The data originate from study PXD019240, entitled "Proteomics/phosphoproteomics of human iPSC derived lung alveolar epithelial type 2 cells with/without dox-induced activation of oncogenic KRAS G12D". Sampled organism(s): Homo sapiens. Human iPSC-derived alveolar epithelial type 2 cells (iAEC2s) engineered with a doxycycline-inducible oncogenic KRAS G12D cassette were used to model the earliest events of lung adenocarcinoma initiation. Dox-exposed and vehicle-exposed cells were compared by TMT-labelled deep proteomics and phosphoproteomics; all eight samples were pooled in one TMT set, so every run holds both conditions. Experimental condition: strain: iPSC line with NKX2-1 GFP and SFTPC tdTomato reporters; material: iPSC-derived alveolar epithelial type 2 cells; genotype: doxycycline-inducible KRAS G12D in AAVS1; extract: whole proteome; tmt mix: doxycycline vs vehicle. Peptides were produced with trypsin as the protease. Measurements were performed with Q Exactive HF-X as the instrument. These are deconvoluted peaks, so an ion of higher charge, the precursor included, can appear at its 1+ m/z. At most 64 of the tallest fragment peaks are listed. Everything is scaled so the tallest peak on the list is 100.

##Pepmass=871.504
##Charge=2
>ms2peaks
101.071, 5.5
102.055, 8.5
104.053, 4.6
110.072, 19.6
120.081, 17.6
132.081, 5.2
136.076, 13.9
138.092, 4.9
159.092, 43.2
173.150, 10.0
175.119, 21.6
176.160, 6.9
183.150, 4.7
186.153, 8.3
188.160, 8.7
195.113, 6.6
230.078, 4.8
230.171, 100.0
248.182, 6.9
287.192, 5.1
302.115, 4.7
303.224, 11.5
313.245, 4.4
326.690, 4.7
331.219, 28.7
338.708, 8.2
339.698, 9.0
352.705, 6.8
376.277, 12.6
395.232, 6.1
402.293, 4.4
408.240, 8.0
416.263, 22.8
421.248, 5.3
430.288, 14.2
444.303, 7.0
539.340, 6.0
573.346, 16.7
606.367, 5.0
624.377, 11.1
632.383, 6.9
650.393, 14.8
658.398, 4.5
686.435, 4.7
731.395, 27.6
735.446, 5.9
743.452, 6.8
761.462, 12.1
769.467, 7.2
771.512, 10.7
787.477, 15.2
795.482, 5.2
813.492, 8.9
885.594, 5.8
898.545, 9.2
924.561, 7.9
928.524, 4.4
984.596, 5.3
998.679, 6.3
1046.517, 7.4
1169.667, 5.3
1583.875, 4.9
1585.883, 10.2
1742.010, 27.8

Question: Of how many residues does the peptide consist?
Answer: Its length is 13 residues.

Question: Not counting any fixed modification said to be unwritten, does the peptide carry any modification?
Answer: Yes, the peptide is modified: a TMT 6/10/11-plex tag on the N-terminus.

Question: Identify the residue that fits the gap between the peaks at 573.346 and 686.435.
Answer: Here the gap is 113.089, a match for leucine or isoleucine (L/I) with its residue mass of 113.084.

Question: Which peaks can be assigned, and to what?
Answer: 175.119 = y1 +R, 416.263 = y3 +LQ, 928.524 = y8, 1169.667 = y10 +LQ, 331.219 = b1 +(tmt)-T, 444.303 = b2 +L, 573.346 = b3 +E, 686.435 = b4 +L, 984.596 = b7 +QGL, 303.224 = a1, 1742.010 = precursor, 101.071 = immonium Q, 102.055 = immonium E, 230.171 = tag ion

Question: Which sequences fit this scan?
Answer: (tmt)-TLELQGLINDLQR
ID confidence: 99%

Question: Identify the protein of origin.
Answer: Desmoplakin (DSP, P15924), residues 1763 to 1775.

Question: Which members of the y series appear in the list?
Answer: y1, y3, y8 and y10.

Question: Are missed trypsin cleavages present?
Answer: Zero.